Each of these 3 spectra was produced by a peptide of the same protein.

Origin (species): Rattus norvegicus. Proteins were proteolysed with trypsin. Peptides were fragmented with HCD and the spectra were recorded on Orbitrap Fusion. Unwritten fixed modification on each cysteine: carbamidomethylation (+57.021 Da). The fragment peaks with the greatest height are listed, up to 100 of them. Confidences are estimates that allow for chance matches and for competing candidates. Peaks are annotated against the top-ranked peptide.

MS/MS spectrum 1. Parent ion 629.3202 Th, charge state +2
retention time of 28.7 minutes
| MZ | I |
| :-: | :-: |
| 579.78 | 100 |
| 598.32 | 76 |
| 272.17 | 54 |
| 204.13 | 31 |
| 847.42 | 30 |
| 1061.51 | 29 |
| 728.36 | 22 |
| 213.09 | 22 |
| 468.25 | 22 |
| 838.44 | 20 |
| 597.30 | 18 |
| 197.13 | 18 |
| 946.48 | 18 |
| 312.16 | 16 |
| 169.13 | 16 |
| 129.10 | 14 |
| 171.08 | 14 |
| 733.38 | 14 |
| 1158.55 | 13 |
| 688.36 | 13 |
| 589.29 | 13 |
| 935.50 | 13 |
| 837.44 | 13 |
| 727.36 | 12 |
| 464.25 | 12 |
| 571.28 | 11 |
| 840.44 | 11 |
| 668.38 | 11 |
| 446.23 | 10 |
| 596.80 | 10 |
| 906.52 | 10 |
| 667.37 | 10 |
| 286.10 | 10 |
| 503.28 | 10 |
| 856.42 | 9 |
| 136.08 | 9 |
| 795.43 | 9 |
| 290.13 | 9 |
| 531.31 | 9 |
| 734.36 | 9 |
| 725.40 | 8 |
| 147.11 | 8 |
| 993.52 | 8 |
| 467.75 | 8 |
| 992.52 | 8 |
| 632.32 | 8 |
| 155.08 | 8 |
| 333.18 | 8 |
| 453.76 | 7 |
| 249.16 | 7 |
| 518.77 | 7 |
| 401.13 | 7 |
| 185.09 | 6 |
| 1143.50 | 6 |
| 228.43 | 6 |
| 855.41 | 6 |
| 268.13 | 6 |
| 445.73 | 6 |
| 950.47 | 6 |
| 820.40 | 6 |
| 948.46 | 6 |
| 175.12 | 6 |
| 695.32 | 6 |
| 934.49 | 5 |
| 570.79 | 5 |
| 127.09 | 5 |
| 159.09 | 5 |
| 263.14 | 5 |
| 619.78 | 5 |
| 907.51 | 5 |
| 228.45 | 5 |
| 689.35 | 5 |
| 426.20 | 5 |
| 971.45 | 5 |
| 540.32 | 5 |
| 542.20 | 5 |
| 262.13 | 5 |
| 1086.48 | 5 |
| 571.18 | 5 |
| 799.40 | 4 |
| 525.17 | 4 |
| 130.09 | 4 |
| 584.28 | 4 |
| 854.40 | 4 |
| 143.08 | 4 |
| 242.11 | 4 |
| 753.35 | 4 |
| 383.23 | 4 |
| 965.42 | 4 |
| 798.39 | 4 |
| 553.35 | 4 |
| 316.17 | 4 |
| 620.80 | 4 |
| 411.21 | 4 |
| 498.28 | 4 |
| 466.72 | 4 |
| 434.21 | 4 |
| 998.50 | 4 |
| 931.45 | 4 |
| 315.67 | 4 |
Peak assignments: y1 +K 147.11 | y2 +G 204.13 | y3 +E 333.18 | y5 +GL 503.28 | y6 +E 632.32 | y7 +T 733.38 | y8 +N 847.42 | y9 +V 946.48 | y10 +D 1061.51 | y11 +P 1158.55 | y11++ 579.78 | b2 +VP 197.13 | b3 +D 312.16 | y1-H2O 129.10 | y1-NH3 130.09 | y11-H2O++ 570.79 | a2 169.13 | p-NH3++ 620.80 | internal-PDVN 426.20
Rank 1: VPDVNTEGLEGK
Match probability: 99%
Close rivals: none

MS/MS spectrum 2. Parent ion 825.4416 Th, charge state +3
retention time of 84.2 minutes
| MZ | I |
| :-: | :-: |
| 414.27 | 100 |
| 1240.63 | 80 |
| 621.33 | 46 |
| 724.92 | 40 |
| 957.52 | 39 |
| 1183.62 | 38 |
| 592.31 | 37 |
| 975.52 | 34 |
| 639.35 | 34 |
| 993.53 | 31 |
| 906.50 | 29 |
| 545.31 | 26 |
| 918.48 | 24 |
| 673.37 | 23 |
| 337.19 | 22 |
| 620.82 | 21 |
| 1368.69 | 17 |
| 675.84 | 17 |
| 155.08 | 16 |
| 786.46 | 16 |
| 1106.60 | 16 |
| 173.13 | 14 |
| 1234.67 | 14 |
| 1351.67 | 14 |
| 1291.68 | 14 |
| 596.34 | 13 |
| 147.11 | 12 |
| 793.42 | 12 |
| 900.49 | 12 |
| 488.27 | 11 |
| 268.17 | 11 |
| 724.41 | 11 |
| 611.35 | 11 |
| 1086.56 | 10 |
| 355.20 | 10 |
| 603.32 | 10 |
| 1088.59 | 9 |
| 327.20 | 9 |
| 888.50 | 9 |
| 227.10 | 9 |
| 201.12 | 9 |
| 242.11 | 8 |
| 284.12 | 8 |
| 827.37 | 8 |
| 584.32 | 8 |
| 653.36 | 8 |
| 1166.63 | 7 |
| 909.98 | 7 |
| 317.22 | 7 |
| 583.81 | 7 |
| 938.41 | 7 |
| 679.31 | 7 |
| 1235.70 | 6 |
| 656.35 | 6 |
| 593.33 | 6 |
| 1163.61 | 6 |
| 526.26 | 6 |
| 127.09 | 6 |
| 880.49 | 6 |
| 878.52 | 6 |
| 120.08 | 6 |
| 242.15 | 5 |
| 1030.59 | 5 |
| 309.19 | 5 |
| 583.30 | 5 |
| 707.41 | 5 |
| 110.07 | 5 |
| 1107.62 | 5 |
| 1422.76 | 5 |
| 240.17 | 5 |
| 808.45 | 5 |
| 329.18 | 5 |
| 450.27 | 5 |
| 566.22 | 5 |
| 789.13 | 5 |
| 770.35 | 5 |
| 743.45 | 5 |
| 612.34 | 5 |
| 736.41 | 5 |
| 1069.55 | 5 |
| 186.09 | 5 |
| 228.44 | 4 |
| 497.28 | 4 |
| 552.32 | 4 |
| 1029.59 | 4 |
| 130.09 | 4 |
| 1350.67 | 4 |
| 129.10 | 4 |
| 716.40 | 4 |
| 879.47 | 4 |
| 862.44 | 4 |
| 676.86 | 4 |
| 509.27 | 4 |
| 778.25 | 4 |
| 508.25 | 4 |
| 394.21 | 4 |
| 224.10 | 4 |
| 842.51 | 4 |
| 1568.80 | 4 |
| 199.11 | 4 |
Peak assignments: y1 +K 147.11 | y3 +GI 317.22 | y4 +P 414.27 | y5 +M 545.31 | y6 +Q 673.37 | y6++ 337.19 | y7 +L 786.46 | y8 +N 900.49 | y9 +G 957.52 | y10 +E 1086.56 | y11 +P 1183.62 | y11++ 592.31 | y12 +G 1240.63 | y12++ 620.82 | y13 +Q 1368.69 | y15 +SI 1568.80 | y18++ +PGI 918.48 | b2 +GP 155.08 | b3 +S 242.11 | b4 +I 355.20 | b7 +GGG 526.26 | b8 +L 639.35 | b9 +P 736.41 | b10 +G 793.42 | b11 +I 906.50 | b12 +S 993.53 | b13 +I 1106.60 | b14 +Q 1234.67 | b15 +G 1291.68 | y1-H2O 129.10 | y1-NH3 130.09 | y6-NH3 656.35 | y10-NH3 1069.55 | y11-H2O++ 583.30 | y13-H2O 1350.67 | y13-NH3 1351.67 | y13-H2O++ 675.84 | y18-NH3++ 909.98 | b3-H2O 224.10 | b5-H2O 394.21 | b7-H2O 508.25 | b8-H2O 621.33 | b11-H2O 888.50 | b12-H2O 975.52 | b13-H2O 1088.59 | a2 127.09 | a4 327.20 | a8 611.35 | internal-SI-CO 173.13 | internal-QG 186.09 | internal-PE-CO 199.11 | internal-SI 201.12 | internal-PE 227.10 | internal-IQ 242.15 | internal-GLP 268.17 | internal-GPE 284.12 | internal-SIQ 329.18 | internal-PGISIQ 596.34
Rank 1: GPSIGGGLPGISIQGPEGNLQMPGIK
Match probability: 99%
Close rivals: none

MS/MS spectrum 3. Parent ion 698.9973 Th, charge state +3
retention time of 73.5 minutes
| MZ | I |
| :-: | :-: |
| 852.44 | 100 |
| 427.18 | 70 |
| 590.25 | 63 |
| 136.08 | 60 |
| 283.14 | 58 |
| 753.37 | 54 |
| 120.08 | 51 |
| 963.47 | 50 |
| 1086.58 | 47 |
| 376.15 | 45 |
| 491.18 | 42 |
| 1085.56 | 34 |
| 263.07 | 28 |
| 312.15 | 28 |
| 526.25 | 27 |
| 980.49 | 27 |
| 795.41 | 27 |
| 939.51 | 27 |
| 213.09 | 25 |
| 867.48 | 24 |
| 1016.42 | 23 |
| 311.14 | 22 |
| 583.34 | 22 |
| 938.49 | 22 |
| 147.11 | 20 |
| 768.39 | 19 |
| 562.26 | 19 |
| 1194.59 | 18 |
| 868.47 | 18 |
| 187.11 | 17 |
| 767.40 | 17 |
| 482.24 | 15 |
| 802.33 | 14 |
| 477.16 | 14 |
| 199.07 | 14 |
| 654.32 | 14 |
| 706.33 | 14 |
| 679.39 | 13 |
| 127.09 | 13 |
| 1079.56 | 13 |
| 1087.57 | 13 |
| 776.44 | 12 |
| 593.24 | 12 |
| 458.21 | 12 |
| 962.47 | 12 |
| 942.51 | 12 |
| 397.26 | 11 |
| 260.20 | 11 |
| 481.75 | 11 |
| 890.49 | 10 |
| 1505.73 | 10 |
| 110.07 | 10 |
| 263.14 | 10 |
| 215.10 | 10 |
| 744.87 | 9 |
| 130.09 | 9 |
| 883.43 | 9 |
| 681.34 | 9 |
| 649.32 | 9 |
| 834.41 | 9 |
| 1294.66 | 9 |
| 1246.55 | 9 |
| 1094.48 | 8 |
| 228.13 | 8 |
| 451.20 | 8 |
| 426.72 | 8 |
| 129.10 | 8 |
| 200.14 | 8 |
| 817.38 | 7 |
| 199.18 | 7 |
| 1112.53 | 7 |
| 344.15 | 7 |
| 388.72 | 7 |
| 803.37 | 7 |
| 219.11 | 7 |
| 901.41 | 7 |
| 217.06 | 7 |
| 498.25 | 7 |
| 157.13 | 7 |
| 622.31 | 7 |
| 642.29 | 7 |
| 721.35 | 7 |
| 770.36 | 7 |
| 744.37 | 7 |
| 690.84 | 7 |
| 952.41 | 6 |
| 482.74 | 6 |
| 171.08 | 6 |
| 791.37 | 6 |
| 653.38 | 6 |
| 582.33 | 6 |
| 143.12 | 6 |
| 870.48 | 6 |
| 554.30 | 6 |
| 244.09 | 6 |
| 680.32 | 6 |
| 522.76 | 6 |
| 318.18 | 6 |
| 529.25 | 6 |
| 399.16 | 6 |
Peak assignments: y1 +K 147.11 | y2 +L 260.20 | y3 +H 397.26 | y4 +W 583.34 | y6 +PD 795.41 | y7 +G 852.44 | y7++ 426.72 | y8 +Q 980.49 | y9 +V 1079.56 | y10 +D 1194.59 | y13 +PDV 1505.73 | y13++ 753.37 | b2 +M[+15.9949]D 263.07 | b3 +I 376.15 | b4 +D 491.18 | b5 +V 590.25 | b7 +PD 802.33 | b8 +V 901.41 | b9 +D 1016.42 | y1-H2O 129.10 | y1-NH3 130.09 | y8-NH3 963.47 | y8-H2O++ 481.75 | y8-NH3++ 482.24 | y13-H2O++ 744.37 | b2-CH4SO 199.07 | b4-CH4SO 427.18 | a5 562.26 | internal-DV-CO 187.11 | internal-VQ-CO 200.14 | internal-PD 213.09 | internal-DV 215.10 | internal-VQ 228.13 | internal-DID 344.15 | imm. H 110.07 | y13-H2O++ 13C 744.87
Rank 1: M[+15.9949]DIDVPDVDVQGPDWHLK
Match probability: 99%
Close rivals: none

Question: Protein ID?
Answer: AHNAK nucleoprotein (Ahnak, A0ABK0LFP9).